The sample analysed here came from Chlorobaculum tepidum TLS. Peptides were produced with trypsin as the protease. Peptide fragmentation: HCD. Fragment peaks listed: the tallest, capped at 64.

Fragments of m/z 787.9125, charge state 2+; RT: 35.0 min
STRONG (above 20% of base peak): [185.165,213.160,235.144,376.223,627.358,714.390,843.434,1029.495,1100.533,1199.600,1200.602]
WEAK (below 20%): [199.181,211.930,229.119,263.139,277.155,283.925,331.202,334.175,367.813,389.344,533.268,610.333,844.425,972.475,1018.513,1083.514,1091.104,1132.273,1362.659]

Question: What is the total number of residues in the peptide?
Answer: It has 14 residues.

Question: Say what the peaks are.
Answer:
185.165	a2
213.160	b2
235.144	internal-YV-CO
263.139	internal-YV
277.155	internal-LY
334.175	internal-YVA
376.223	b3
610.333	y5-NH3
627.358	y5
714.390	y6
843.434	y7
972.475	y8
1029.495	y9
1083.514	y10-NH3
1100.533	y10
1199.600	y11
1200.602	y11 isotope
1362.659	y12

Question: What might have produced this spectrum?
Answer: VLYVAGEESPNQIR
Match confidence: 99%
Other possibilities: none

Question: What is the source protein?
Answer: DNA repair protein RadA (radA, Q8KD59), residues 118 to 131.

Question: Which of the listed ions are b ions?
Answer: b2 and b3.

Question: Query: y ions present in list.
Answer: y5, y6, y7, y8, y9, y10, y11 and y12.

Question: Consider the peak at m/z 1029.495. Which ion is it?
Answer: Peak at m/z 1029.495, assigned y9: the last 9 residues (GEESPNQIR), charge 1+.